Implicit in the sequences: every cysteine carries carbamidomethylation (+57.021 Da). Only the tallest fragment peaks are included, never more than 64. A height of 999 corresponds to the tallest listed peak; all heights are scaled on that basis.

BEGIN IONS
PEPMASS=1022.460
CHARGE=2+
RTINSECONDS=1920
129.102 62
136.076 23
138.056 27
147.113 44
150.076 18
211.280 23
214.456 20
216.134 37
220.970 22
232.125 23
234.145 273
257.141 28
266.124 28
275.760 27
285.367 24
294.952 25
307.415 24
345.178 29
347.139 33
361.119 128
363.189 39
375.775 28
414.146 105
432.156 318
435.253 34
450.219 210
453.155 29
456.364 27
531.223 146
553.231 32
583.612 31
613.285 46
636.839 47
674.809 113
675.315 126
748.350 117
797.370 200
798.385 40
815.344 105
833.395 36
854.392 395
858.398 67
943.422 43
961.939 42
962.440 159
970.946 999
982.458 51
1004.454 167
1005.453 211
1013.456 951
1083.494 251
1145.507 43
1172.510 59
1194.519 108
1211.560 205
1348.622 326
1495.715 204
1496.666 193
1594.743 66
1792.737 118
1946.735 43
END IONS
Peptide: SGSM(ox)AVFHQTQGPSYSESK - 99%
PTMs: oxidation on M4
Matched intensity: 62%
Bond coverage: 14 of 18
Protein: Poliovirus receptor (PVR, P15151)
Species: Homo sapiens
Annotated peaks:
129.10,y1-H2O
136.08,immonium Y
147.11,y1
216.13,y2-H2O
234.15,y2
266.12,internal-HQ
345.18,y3-H2O
361.12,b4-H2O
363.19,y3
432.16,b5-H2O
450.22,y4
531.22,b6-H2O
613.29,y5
674.81,y12++
675.32,y12++ isotope
748.35,y13++
797.37,y7
815.34,b8-H2O
833.40,y15++
854.39,y8
943.42,b9-H2O
982.46,y9
1013.46,p-H2O++
1083.49,y10
1172.51,b11-H2O
1194.52,y11-NH3
1211.56,y11
1348.62,y12
1594.74,y14
1792.74,b17-H2O

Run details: The analysed material came from Homo sapiens. Precursors were fragmented using HCD.